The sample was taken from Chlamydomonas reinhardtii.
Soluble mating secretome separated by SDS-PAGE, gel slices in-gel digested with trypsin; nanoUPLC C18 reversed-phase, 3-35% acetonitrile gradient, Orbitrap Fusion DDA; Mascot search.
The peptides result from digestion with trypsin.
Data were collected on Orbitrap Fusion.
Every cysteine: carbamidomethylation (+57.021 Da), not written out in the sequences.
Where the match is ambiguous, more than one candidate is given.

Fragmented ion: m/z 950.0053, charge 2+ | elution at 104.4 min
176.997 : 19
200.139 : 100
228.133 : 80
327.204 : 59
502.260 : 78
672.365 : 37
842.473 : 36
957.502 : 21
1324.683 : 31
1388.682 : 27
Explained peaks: y5 at 502.260, y7 at 672.365, y9 at 842.473, y10 at 957.502, y15 at 1388.682, b2 at 228.133, b3 at 327.204, y15-CH4SO at 1324.683, a2 at 200.139
Hits:
- NIVALGAGM(+15.99)VDGLGLGPNSK 90%
Theoretical neutral mass: 1897.9931 Da
Mass error: +1.5 ppm
Source protein: Glycerol-3-phosphate dehydrogenase [NAD(+)] (CHLRE_10g421700v5, A0A2K3D977)
Residues: 525-544
Measured neutral mass: 1897.996 Da
Residues whose order the peaks leave open: N1-I2, A4-L5, G6-V10, G12-L13, G14-L15, G16-K20